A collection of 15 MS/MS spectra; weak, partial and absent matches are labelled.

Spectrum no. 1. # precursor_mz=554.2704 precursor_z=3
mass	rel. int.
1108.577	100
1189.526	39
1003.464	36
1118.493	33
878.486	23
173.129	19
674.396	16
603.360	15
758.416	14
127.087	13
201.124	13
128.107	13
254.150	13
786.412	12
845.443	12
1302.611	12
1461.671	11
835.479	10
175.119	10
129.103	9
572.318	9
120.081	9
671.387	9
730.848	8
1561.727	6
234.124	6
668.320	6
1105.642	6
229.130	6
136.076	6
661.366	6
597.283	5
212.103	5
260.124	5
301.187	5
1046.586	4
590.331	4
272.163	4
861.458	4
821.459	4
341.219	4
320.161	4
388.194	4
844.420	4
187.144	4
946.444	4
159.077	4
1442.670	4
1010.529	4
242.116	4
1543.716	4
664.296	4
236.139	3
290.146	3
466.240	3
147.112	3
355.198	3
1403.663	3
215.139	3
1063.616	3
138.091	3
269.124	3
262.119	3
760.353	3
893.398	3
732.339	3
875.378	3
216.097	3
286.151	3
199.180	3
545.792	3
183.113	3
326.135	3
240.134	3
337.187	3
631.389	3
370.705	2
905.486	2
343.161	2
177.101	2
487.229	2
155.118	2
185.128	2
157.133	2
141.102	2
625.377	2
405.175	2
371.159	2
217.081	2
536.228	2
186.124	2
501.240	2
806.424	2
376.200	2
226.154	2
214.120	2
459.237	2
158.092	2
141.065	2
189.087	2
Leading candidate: VTGTLADGC(+57.02)DVS(+27.99)RPGK
Estimated probability: 90%
Molecular formula: C67H113N21O26S; Precursor neutral mass: 1659.789 Da; Order not fixed by the main ion series: S12-R13, P14-G15
Peak assignments: 129.103 is y1-H2O, 147.112 is y1, 173.129 is a2, 183.113 is b2-H2O, 186.124 is y2-H2O, 201.124 is b2, 240.134 is b3-H2O, 242.116 is TGT-H2O internal, 254.150 is GTL-H2O internal, 260.124 is TGT internal, 272.163 is GTL internal, 301.187 is y3, 572.318 is y5, 671.387 is y6, 730.848 is y14++, 786.412 is y7, 946.444 is y8, 1003.464 is y9, 1118.493 is y10, 1189.526 is y11, 1302.611 is y12, 1403.663 is y13, 1442.670 is y14-H2O, 1543.716 is y15-H2O, 1561.727 is y15

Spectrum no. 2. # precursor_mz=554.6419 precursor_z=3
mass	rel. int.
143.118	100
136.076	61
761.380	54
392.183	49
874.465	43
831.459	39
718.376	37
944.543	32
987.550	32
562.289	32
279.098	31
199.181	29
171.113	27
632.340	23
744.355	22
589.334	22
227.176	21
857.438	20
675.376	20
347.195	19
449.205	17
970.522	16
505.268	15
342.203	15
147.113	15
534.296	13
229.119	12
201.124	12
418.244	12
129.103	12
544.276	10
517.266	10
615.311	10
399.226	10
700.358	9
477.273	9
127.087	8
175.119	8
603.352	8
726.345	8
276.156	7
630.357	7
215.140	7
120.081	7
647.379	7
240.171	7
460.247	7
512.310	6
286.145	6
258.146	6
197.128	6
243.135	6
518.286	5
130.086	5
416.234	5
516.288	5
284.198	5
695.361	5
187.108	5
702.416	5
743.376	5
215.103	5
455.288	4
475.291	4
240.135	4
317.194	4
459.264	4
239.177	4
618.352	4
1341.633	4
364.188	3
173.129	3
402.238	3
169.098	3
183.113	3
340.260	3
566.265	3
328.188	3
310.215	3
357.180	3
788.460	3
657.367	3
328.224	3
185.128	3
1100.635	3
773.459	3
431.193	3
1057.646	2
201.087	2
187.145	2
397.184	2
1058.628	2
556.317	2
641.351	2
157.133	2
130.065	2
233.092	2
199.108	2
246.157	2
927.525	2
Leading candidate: no reliable match
Precursor neutral mass: 1660.904 Da

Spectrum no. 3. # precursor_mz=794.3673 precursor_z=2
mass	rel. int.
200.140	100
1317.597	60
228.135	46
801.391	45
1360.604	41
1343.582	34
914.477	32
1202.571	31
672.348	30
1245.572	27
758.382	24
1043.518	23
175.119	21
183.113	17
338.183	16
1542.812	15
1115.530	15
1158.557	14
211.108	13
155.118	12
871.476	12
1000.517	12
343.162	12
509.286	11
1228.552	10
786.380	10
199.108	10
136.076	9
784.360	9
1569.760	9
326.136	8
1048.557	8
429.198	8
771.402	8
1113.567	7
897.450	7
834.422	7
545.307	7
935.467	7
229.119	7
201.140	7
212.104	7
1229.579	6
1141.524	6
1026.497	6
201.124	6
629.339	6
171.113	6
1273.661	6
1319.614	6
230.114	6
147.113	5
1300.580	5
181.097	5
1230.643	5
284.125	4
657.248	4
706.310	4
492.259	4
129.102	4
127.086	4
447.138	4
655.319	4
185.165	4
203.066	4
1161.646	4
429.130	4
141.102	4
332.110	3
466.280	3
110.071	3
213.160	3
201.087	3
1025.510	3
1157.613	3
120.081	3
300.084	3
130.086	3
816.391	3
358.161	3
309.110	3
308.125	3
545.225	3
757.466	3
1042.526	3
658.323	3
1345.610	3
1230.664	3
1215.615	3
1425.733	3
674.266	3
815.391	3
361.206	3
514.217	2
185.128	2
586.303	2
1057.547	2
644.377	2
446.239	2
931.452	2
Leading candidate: NLDSDEIEYK(+43.01)YR
Estimated probability: 90%
Molecular formula: C68H102N18O26; Precursor neutral mass: 1586.720 Da; Order not fixed by the main ion series: N1-L2, S4-D5
Peak assignments: 136.076 is immonium Y, 175.119 is y1, 200.140 is a2, 201.124 is LD-CO internal, 203.066 is DS internal, 211.108 is b2-NH3, 228.135 is b2, 229.119 is LD internal, 326.136 is b3-NH3, 332.110 is SDE internal, 338.183 is y2, 343.162 is b3, 358.161 is DEI internal, 447.138 is DSDE internal, 492.259 is y3-NH3, 509.286 is y3, 545.225 is b5, 655.319 is y4-NH3, 672.348 is y4, 674.266 is b6, 784.360 is y5-NH3, 801.391 is y5, 897.450 is y6-NH3, 914.477 is y6, 1025.510 is y7-H2O, 1026.497 is y7-NH3, 1043.518 is y7, 1141.524 is y8-NH3, 1228.552 is y9-NH3, 1245.572 is y9, 1343.582 is y10-NH3, 1360.604 is y10

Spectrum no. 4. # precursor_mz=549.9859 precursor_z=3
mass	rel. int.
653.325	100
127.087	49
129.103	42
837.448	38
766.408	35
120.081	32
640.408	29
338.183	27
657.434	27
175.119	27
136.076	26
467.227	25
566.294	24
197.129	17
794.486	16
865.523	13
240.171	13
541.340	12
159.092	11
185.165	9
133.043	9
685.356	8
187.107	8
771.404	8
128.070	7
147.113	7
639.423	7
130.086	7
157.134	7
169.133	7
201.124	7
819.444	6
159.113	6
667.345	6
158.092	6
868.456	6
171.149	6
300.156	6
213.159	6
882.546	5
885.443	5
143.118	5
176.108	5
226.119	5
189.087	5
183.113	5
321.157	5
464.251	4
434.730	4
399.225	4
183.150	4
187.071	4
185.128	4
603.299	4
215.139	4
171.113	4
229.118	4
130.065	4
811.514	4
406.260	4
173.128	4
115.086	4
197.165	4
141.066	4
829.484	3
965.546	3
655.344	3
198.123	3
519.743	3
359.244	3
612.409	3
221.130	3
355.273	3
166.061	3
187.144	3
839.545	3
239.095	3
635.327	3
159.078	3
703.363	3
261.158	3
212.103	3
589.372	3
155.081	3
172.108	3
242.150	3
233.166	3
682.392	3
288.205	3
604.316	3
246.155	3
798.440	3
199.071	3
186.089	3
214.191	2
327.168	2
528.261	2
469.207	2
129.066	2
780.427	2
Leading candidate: KIIDAVK(+43.01)ALSVEYR
Estimated probability: 90%
Molecular formula: C74H126N20O22; Precursor neutral mass: 1646.936 Da; Order not fixed by the main ion series: K1-I3, D4-A5
Peak assignments: 136.076 is immonium Y, 143.118 is AV-CO internal, 157.134 is AL-CO internal, 158.092 is y1-NH3, 159.078 is DA-CO internal, 159.113 is SV-CO internal, 169.133 is b3-H2O++, 171.113 is AV internal, 173.128 is LS-CO internal, 175.119 is y1, 183.113 is LS-H2O internal, 185.128 is AL internal, 187.071 is DA internal, 187.107 is SV internal, 201.124 is LS internal, 214.191 is a2, 229.118 is ID internal, 300.156 is IDA internal, 321.157 is y2-NH3, 327.168 is y5++, 338.183 is y2, 355.273 is b3, 399.225 is IDAV internal, 406.260 is b7++, 467.227 is y3, 541.340 is b5, 566.294 is y4, 612.409 is a6, 635.327 is y5-H2O, 640.408 is b6, 653.325 is y5, 766.408 is y6, 794.486 is b7-NH3, 811.514 is b7, 819.444 is y7-H2O, 837.448 is y7, 865.523 is b8-NH3, 882.546 is b8

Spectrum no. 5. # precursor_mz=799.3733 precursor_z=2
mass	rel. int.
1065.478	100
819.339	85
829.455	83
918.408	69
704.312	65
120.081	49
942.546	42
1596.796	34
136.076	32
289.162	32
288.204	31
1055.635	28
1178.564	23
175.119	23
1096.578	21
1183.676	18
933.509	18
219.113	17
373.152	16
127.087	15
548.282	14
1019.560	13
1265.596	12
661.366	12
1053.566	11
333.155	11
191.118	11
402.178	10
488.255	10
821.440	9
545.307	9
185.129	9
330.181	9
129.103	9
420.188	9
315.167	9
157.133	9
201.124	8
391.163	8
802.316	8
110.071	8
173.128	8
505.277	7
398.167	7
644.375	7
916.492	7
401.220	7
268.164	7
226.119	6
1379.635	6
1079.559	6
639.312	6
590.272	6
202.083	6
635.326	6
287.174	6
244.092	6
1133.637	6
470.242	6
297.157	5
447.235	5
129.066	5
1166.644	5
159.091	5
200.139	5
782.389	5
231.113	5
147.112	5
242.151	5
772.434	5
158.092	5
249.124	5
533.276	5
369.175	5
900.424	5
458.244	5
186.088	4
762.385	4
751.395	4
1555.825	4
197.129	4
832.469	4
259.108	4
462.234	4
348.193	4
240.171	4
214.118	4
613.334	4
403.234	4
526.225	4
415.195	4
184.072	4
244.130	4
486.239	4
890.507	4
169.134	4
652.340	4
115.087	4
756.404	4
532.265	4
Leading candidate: FANSLFVN(+0.98)NWDNR
Estimated probability: 98%
Molecular formula: C72H100N20O22; Precursor neutral mass: 1596.732 Da; Order not fixed by the main ion series: F1-A2, W10-D11
Peak assignments: 120.081 is immonium F, 158.092 is y1-NH3, 159.091 is immonium W, 173.128 is SL-CO internal, 175.119 is y1, 184.072 is NS-H2O internal, 186.088 is AN internal, 191.118 is a2, 201.124 is SL internal, 202.083 is NS internal, 219.113 is b2, 289.162 is y2, 297.157 is NSL-H2O internal, 315.167 is NSL internal, 330.181 is SLF-H2O internal, 333.155 is b3, 348.193 is SLF internal, 402.178 is b4-H2O, 420.188 is b4, 462.234 is NSLF internal, 505.277 is a5, 533.276 is b5, 590.272 is y4, 704.312 is y5, 762.385 is b7-NH3, 802.316 is y6-NH3, 819.339 is y6, 918.408 is y7, 1065.478 is y8, 1178.564 is y9, 1265.596 is y10, 1379.635 is y11

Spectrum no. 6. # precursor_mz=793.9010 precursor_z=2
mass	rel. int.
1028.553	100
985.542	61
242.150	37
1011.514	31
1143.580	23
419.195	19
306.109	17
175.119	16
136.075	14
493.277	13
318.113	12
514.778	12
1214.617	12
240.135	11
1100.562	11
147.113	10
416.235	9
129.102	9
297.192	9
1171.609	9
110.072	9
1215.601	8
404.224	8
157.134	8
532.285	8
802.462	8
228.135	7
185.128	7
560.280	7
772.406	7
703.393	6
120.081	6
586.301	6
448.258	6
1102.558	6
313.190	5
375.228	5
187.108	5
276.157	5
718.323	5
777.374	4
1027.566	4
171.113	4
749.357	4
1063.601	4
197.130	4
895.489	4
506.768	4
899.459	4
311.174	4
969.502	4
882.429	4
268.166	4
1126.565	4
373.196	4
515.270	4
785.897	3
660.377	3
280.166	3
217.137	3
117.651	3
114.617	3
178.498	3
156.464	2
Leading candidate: AGLMADPEVK(+43.01)QSAAR
Estimated probability: 90%
Molecular formula: C65H111N21O23S; Organism: Enterobacter cloacae; Precursor neutral mass: 1585.787 Da; Order not fixed by the main ion series: A1-L3, P7-E8, S12-A14
Peak assignments: 171.113 is GL internal, 175.119 is y1, 242.150 is b3, 318.113 is MAD internal, 373.196 is b4, 404.224 is y4, 514.778 is y9++, 532.285 is y5, 703.393 is y6, 802.462 is y7, 1011.514 is y9-NH3, 1028.553 is y9, 1126.565 is y10-NH3, 1143.580 is y10, 1214.617 is y11

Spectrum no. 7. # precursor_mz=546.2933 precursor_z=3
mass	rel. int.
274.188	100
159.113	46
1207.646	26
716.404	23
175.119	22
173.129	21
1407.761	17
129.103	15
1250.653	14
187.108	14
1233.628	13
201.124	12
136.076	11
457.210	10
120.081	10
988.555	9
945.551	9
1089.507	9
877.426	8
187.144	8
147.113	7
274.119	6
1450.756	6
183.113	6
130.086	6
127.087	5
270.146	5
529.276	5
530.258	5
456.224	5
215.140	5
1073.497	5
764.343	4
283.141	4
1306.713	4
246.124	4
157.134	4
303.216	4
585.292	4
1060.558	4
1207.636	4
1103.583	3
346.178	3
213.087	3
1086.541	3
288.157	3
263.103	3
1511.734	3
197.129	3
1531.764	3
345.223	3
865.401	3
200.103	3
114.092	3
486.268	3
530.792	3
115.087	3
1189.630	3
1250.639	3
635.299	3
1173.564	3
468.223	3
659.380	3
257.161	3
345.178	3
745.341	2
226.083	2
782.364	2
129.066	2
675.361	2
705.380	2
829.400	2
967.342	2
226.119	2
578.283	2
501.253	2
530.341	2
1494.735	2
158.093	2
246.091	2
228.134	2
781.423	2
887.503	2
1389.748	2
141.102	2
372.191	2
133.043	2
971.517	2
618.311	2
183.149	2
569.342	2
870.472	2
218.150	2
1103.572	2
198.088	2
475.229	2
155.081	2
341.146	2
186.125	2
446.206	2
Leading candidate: SVTVFDTK(+43.01)GEQVKR
Estimated probability: 90%
Molecular formula: C70H117N21O24; Precursor neutral mass: 1635.858 Da; Order not fixed by the main ion series: S1-V2
Peak assignments: 120.081 is immonium F, 158.093 is y1-NH3, 159.113 is a2, 175.119 is y1, 187.108 is b2, 257.161 is y4-NH3++, 270.146 is b3-H2O, 288.157 is b3, 303.216 is y2, 486.268 is y8-NH3++, 530.341 is y4, 618.311 is b11++, 659.380 is y5, 675.361 is y11++, 716.404 is y6, 870.472 is y7-NH3, 887.503 is y7, 971.517 is y8-NH3, 988.555 is y8, 1086.541 is y9-NH3, 1089.507 is b10-H2O, 1103.583 is y9, 1233.628 is y10-NH3, 1250.653 is y10, 1450.756 is y12

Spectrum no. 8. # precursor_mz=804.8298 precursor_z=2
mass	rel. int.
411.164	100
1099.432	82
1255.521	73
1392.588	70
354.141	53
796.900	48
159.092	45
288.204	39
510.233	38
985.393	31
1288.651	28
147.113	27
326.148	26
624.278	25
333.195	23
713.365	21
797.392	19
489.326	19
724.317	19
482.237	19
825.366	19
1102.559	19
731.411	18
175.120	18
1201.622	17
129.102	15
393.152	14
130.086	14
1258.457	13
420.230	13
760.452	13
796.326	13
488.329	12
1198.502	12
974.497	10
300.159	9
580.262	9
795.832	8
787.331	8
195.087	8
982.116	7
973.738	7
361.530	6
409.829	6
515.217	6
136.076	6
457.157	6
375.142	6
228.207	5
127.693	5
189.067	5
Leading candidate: (+27.99)-STHGVNC(+57.02)TGSC(+57.02)SWK
Estimated probability: 80%
Alternative assignments: S(+27.99)THGVNC(+57.02)TGSC(+57.02)SWK (5%); another sequence or form (15%)
Precursor neutral mass: 1607.645 Da
Peak assignments, taking the likeliest candidate: 129.102 is y1-H2O, 130.086 is y1-NH3, 147.113 is y1, 159.092 is immonium W, 326.148 is a3, 333.195 is y2, 354.141 is b3, 393.152 is b4-H2O, 411.164 is b4, 420.230 is y3, 482.237 is a5, 510.233 is b5, 515.217 is b10++, 580.262 is y4, 624.278 is b6, 724.317 is y6, 795.832 is p-H2O++, 796.326 is p-NH3++, 825.366 is y7, 985.393 is y8, 1099.432 is y9, 1198.502 is y10, 1255.521 is y11, 1258.457 is b12-H2O, 1392.588 is y12

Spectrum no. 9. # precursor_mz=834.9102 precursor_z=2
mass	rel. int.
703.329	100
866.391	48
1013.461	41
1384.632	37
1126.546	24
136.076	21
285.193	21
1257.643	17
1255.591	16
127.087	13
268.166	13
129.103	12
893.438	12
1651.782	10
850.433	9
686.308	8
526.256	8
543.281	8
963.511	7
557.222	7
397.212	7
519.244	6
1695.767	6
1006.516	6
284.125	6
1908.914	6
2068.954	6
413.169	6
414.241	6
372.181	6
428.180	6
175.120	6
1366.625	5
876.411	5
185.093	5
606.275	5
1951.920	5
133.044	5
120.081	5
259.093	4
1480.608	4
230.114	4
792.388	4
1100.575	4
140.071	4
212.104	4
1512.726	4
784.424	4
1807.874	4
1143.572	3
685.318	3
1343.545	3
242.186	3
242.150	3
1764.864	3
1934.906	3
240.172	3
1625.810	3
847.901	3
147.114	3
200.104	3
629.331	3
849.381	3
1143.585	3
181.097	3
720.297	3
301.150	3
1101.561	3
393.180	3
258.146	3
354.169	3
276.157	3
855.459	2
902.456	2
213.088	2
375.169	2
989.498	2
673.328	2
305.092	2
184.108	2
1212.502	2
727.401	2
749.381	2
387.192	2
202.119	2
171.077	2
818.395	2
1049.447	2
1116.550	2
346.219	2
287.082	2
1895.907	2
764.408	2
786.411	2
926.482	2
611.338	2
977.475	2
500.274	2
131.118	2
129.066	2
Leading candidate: IK(+43.01)EELFYPSNEEK
Estimated probability: 90%
Molecular formula: C75H113N17O26; Organism: Enterobacter cloacae; Precursor neutral mass: 1667.806 Da; Order not fixed by the main ion series: I1-K2, N10-E11
Peak assignments: 120.081 is immonium F, 129.103 is y1-H2O, 136.076 is immonium Y, 147.114 is y1, 185.093 is PS internal, 258.146 is y2-H2O, 259.093 is EE internal, 268.166 is b2-NH3, 276.157 is y2, 285.193 is b2, 301.150 is K(+43.01)E internal, 354.169 is EEL-H2O internal, 372.181 is EEL internal, 387.192 is y3-H2O, 397.212 is b3-NH3, 414.241 is b3, 428.180 is PSNE internal, 519.244 is y4, 526.256 is b4-NH3, 543.281 is b4, 557.222 is PSNEE internal, 606.275 is y5, 685.318 is y6-H2O, 686.308 is y6-NH3, 703.329 is y6, 786.411 is b6-NH3, 866.391 is y7, 1013.461 is y8, 1126.546 is y9, 1255.591 is y10, 1366.625 is y11-H2O, 1384.632 is y11

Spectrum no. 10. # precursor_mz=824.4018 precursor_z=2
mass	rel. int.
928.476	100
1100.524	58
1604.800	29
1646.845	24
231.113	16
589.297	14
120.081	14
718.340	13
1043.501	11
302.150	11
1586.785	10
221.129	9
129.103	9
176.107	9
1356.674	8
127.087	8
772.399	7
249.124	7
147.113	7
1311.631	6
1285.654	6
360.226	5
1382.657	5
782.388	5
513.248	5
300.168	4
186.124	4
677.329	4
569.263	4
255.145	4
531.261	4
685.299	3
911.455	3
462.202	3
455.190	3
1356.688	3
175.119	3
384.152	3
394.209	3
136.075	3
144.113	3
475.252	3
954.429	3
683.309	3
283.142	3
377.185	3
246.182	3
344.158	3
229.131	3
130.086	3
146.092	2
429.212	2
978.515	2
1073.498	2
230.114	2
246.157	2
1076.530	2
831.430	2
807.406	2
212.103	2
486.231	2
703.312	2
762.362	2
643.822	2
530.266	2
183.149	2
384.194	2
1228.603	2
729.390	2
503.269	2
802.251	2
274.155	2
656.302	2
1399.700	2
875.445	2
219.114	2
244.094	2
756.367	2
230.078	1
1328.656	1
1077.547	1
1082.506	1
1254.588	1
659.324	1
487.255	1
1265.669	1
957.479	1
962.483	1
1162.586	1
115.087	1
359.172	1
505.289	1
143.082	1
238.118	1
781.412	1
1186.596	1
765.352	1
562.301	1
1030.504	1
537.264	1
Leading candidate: FTAGK(+43.01)GDPLENDNVK
Estimated probability: 90%
Molecular formula: C70H110N20O26; Precursor neutral mass: 1646.789 Da; Order not fixed by the main ion series: F1-T2
Peak assignments: 120.081 is immonium F, 129.103 is y1-H2O, 130.086 is y1-NH3, 147.113 is y1, 212.103 is TAG-H2O internal, 221.129 is a2, 229.131 is GK(+43.01) internal, 230.078 is ND internal, 230.114 is TAG internal, 231.113 is b2-H2O, 244.094 is EN internal, 246.182 is y2, 249.124 is b2, 300.168 is AGK(+43.01) internal, 302.150 is b3-H2O, 344.158 is K(+43.01)GD internal, 359.172 is b4-H2O, 360.226 is y3, 377.185 is b4, 475.252 is y4, 513.248 is y9-H2O++, 530.266 is b10++, 531.261 is b5-NH3, 569.263 is PLEND internal, 589.297 is y5, 703.312 is b7-NH3, 718.340 is y6, 831.430 is y7, 911.455 is y8-NH3, 928.476 is y8, 1043.501 is y9, 1082.506 is y10-H2O, 1100.524 is y10, 1254.588 is y11-NH3, 1311.631 is y12-NH3, 1328.656 is y12, 1382.657 is y13-NH3, 1399.700 is y13

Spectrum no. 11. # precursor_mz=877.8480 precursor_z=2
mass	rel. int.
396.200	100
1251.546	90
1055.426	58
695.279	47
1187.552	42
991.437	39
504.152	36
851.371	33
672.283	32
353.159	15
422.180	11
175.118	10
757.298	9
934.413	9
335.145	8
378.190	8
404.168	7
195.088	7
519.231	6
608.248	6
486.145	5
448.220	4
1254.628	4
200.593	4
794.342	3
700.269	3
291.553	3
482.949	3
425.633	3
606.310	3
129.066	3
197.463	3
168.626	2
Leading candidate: HGASC(+47.98)PVGM(+15.99)GVSC(+57.02)SADR
Estimated probability: 90%
Molecular formula: C65H107N23O28S3; Precursor neutral mass: 1753.681 Da; Order not fixed by the main ion series: H1-G2, A3-S4, P6-V7, S14-D16
Peak assignments: 129.066 is GA internal, 175.118 is y1, 195.088 is b2, 335.145 is b4-H2O, 353.159 is b4, 448.220 is y4, 486.145 is b5-H2O, 504.152 is b5, 608.248 is y5, 672.283 is a7, 695.279 is y6, 700.269 is b7, 757.298 is b8, 794.342 is y7, 851.371 is y8, 1055.426 is y10, 1187.552 is y12-CH4SO, 1251.546 is y12

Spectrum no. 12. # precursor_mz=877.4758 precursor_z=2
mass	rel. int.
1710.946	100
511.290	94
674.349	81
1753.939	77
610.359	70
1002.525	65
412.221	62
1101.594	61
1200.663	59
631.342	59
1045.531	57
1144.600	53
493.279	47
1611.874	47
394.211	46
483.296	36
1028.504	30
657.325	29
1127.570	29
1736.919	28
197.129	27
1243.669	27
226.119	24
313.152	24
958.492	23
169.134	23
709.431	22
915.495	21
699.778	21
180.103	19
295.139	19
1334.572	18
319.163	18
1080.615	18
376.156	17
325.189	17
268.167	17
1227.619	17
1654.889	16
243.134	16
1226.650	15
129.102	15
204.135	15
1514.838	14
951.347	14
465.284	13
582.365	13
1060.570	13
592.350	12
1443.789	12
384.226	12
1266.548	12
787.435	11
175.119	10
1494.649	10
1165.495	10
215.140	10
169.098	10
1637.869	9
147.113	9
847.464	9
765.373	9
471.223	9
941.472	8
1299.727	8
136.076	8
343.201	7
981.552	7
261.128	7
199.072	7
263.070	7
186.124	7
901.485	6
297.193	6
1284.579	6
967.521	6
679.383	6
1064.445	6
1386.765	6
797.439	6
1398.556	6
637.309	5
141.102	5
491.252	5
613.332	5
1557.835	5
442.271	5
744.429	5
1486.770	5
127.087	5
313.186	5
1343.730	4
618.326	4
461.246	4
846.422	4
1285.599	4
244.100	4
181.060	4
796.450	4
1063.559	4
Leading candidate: VPAGSVVVSGNLPSK(+43.01)DGK
Estimated probability: 85%
Alternative assignments: another sequence or form (15%)
Molecular formula: C75H128N22O26; Organism: Enterobacter cloacae; Precursor neutral mass: 1752.937 Da; Order not fixed by the main ion series: P13-K15
Peak assignments: 129.102 is y1-H2O, 141.102 is PA-CO internal, 147.113 is y1, 169.098 is PA internal, 169.134 is a2, 186.124 is y2-H2O, 197.129 is b2, 204.135 is y2, 226.119 is PAG internal, 268.167 is b3, 297.193 is a4, 313.152 is PAGS internal, 319.163 is y3, 325.189 is b4, 343.201 is GSVV internal, 384.226 is a5, 394.211 is b5-H2O, 412.221 is b5, 471.223 is PSK(+43.01)D internal, 483.296 is a6, 493.279 is b6-H2O, 511.290 is b6, 582.365 is a7, 592.350 is b7-H2O, 610.359 is b7, 613.332 is y12-H2O++, 657.325 is y6-NH3, 674.349 is y6, 709.431 is b8, 787.435 is y7, 901.485 is y8, 941.472 is y9-NH3, 958.492 is y9, 967.521 is b11, 1028.504 is y10-NH3, 1045.531 is y10, 1080.615 is b12, 1127.570 is y11-NH3, 1144.600 is y11, 1226.650 is y12-NH3, 1243.669 is y12, 1557.835 is y16, 1637.869 is y17-NH3, 1654.889 is y17

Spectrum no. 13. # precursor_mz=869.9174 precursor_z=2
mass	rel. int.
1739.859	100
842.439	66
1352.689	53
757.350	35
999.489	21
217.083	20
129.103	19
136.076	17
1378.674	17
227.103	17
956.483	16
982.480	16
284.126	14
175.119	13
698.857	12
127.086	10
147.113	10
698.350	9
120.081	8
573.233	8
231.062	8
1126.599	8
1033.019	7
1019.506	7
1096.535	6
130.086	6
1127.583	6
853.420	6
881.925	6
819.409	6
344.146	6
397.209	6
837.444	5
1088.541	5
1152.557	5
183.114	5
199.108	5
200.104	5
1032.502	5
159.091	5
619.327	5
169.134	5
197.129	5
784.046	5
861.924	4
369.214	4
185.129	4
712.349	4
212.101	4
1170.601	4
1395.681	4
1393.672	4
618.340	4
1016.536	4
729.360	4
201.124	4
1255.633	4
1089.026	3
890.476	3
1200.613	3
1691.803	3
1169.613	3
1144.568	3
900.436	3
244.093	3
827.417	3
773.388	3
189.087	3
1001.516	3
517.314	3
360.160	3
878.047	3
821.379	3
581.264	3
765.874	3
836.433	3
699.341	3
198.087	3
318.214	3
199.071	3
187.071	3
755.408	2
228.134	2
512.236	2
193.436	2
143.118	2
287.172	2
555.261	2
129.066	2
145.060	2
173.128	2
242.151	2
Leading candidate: DDLPEGIYNEQFK(+43.01)K
Estimated probability: 90%
Molecular formula: C77H115N19O27; Precursor neutral mass: 1737.820 Da; Order not fixed by the main ion series: P4-E5, G6-I7, N9-F12
Peak assignments: 120.081 is immonium F, 129.103 is y1-H2O, 130.086 is y1-NH3, 136.076 is immonium Y, 147.113 is y1, 231.062 is b2, 318.214 is y2, 344.146 is b3, 698.350 is y11++, 698.857 is y11++ 13C, 819.409 is y6-NH3, 836.433 is y6, 982.480 is y7-NH3, 999.489 is y7, 1152.557 is y9-NH3, 1169.613 is y9, 1378.674 is y11-NH3, 1395.681 is y11

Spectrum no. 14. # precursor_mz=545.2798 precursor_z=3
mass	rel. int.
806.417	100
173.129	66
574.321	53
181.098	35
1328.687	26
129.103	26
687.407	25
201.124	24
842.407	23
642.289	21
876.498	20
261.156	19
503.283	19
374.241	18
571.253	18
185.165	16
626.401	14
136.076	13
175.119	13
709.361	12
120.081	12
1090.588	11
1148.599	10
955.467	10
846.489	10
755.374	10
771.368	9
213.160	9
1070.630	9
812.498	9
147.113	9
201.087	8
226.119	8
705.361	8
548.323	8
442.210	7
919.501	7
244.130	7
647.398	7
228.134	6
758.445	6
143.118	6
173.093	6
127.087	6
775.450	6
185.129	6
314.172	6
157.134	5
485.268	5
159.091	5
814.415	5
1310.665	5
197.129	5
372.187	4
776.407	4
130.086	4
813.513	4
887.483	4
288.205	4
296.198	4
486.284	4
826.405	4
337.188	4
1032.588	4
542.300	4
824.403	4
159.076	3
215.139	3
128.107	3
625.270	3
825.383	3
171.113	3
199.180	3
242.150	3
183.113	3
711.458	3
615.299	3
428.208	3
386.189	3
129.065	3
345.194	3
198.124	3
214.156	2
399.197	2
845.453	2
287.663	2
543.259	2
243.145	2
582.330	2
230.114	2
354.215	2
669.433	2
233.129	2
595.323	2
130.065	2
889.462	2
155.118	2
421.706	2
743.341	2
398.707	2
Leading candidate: TVPM(+57.02)FNEALAELNK
Estimated probability: 40%
Alternative assignments: (+57.02)-TVPMFNEALAELNK (15%); another sequence or form (45%)
Precursor neutral mass: 1632.818 Da
Peak assignments, taking the likeliest candidate: 120.081 is immonium F, 129.103 is y1-H2O, 130.086 is y1-NH3, 147.113 is y1, 173.129 is a2, 183.113 is b2-H2O, 201.124 is b2, 243.145 is y2-H2O, 244.130 is y2-NH3, 261.156 is y2, 287.663 is y5++, 314.172 is EAL internal, 374.241 is y3, 485.268 is y4-H2O, 503.283 is y4, 574.321 is y5, 615.299 is b5-H2O, 687.407 is y6, 758.445 is y7, 887.483 is y8, 1148.599 is y10

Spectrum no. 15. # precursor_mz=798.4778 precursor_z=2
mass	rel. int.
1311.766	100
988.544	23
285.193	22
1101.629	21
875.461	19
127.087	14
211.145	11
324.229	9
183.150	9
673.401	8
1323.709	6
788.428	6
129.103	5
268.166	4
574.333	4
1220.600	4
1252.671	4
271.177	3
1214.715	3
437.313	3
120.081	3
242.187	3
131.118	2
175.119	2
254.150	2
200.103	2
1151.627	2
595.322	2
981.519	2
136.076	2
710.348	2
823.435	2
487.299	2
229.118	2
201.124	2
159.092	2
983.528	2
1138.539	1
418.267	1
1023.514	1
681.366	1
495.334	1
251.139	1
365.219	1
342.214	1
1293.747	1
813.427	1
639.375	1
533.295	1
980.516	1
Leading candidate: LK(+43.01)PIILSDVSGALAR
Estimated probability: 85%
Alternative assignments: another sequence or form (15%)
Molecular formula: C71H126N20O21; Organism: Enterobacter cloacae; Precursor neutral mass: 1594.941 Da; Order not fixed by the main ion series: L1-K2, G11-A14
Peak assignments: 175.119 is y1, 183.150 is PI-CO internal, 201.124 is LS internal, 211.145 is PI internal, 268.166 is b2-NH3, 285.193 is b2, 324.229 is PII internal, 342.214 is y3-NH3, 365.219 is b3-NH3, 437.313 is PIIL internal, 487.299 is y5, 495.334 is b4, 574.333 is y6, 639.375 is PIILSD internal, 673.401 is y7, 788.428 is y8, 875.461 is y9, 988.544 is y10, 1101.629 is y11, 1214.715 is y12, 1293.747 is y13-H2O, 1311.766 is y13

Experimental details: The sample originates from Enterobacter cloacae. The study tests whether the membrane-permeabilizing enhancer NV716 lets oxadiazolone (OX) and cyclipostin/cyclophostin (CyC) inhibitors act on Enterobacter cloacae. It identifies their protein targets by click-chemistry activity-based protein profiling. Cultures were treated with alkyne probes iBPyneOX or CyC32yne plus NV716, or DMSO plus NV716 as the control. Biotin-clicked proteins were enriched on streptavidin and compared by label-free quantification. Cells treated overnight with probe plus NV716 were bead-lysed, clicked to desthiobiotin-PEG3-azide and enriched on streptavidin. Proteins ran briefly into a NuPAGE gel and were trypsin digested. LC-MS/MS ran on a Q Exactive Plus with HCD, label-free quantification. Proteolysis: trypsin. Run on Q Exactive Plus. Processing: isotope clusters collapsed and converted to charge 1; other peaks left as measured.